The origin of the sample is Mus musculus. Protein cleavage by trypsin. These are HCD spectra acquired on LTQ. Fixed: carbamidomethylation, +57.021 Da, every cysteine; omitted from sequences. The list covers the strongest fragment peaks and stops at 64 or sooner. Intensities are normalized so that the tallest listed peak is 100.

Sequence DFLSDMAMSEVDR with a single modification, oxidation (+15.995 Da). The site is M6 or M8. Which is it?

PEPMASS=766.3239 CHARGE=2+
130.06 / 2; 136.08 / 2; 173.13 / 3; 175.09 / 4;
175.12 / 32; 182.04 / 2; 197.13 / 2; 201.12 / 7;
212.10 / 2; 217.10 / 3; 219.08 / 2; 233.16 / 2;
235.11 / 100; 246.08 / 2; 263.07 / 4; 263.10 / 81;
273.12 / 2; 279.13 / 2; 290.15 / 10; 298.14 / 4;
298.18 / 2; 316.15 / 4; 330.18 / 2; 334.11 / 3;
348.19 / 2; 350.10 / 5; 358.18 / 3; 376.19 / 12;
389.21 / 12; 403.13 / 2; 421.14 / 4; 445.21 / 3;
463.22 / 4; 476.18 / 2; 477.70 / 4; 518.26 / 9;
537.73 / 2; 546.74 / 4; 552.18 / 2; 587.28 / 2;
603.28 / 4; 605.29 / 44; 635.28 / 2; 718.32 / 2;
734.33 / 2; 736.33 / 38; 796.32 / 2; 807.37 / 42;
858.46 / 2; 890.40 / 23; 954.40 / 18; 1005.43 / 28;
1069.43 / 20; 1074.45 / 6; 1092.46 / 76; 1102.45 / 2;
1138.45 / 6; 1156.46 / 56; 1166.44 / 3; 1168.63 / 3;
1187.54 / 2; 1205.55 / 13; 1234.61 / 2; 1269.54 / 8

y(6) at 736.33, b(7) at 796.32 and y(7) at 807.37: consistent with M6, not with M8. M6 is the site: DFLSDM(ox)AMSEVDR.

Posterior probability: 99%
Ions assigned: a(2) at 235.11; b(2) at 263.10; y(10)-CH4SO at 1092.46; y(10) at 1156.46; y(5) at 605.29; y(7) at 807.37; y(6) at 736.33; y(1) at 175.12; y(9)-CH4SO at 1005.43; y(8)-CH4SO at 890.40; y(9) at 1069.43; y(8) at 954.40; y(11)-CH4SO at 1205.55; b(3) at 376.19; y(3) at 389.21; y(2) at 290.15; y(4) at 518.26; y(11) at 1269.54; int. LS at 201.12; y(10)-H2O at 1138.45; int. SDM(ox) at 350.10; y(11)-CH4SO^2 at 603.28; int. LSD-H2O at 298.14; int. LSD at 316.15; int. SDM(ox)A at 421.14; b(4) at 463.22; int. DM(ox) at 263.07; y(8)^2 at 477.70; int. DM(ox)A at 334.11; int. LS-CO at 173.13; b(4)-H2O at 445.21; b(3)-H2O at 358.18; a(3) at 348.19; b(7) at 796.32; y(2)-NH3 at 273.12; y(5)-H2O at 587.28; y(11)^2 at 635.28; prec-CH4SO^2 at 734.33; int. M(ox)A at 219.08; y(6)-H2O at 718.32